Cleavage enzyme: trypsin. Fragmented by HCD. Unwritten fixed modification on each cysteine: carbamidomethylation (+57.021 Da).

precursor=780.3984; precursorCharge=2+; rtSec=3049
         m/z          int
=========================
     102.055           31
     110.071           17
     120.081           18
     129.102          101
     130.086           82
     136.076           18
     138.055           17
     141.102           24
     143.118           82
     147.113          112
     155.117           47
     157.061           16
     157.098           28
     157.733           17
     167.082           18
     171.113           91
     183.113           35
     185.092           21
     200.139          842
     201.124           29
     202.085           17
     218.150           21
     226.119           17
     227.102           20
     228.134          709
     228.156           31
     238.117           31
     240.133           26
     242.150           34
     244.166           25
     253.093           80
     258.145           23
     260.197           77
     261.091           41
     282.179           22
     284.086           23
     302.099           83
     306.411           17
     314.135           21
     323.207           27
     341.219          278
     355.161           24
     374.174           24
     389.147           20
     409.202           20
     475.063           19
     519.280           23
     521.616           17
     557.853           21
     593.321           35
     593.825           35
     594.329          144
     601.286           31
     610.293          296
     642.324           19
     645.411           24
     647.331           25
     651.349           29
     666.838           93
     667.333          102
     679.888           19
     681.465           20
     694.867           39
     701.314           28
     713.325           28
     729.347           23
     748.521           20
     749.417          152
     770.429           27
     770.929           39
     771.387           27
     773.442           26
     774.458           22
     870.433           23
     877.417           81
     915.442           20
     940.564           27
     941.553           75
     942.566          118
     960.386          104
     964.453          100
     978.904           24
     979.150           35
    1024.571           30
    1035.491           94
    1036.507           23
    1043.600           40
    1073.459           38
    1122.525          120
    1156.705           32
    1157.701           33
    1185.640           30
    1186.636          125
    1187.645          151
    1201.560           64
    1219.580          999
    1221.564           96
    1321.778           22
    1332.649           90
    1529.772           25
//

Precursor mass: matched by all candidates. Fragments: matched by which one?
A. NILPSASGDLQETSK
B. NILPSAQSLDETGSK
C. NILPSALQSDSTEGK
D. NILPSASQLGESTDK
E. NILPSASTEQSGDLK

It is E, NILPSASTEQSGDLK. Matched b and y ions: 11 for A, 10 for B, 10 for C, 11 for D and 14 for E.

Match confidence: confident, 99%
Assigned peaks:
102.055: immonium E
129.102: y1-H2O
130.086: y1-NH3
147.113: y1
157.098: internal PS-CO
167.082: internal PS-H2O
185.092: internal PS
200.139: a2
228.134: b2
260.197: y2
323.207: b3-H2O
341.219: b3
519.280: y5
601.286: y12-H2O++
610.293: y12++
647.331: y6
666.838: y13++
771.387: precursor-H2O++
877.417: y8
964.453: y9
1035.491: y10
1122.525: y11
1201.560: y12-H2O
1219.580: y12
1332.649: y13